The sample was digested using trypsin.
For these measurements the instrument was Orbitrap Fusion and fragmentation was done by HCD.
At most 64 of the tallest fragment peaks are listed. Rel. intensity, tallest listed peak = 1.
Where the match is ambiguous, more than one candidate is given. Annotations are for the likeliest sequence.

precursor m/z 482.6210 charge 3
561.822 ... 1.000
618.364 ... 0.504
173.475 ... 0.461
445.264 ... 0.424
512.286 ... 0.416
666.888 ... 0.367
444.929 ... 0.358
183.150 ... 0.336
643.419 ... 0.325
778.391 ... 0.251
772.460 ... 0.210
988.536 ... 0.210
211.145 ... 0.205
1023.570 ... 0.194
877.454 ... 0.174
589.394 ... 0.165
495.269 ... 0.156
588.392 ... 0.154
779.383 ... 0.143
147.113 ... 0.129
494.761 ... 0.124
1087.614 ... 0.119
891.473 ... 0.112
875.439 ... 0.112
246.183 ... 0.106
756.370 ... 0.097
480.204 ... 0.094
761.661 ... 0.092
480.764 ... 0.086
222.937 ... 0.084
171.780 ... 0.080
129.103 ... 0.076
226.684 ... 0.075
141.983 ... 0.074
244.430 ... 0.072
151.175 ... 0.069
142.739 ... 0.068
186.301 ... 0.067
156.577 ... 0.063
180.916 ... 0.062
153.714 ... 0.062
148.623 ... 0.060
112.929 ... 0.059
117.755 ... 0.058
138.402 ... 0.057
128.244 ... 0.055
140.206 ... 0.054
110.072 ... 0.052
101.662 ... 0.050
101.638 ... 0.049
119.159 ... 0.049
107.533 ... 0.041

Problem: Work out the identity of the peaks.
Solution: 147.113 = y1, 246.183 = y2, 643.419 = y7, 772.460 = y8, 1023.570 = y11, 512.286 = y11++, 561.822 = y12++, 618.364 = y13++, 666.888 = y14++, 444.929 = y14+++, 211.145 = b2, 988.536 = b11, 494.761 = b11++, 129.103 = y1-H2O, 183.150 = a2, 110.072 = immonium H, 445.264 = y14+++ iso1

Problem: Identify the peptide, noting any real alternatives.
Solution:
1. LPLVGGHEGAGIVVK	confident, 99%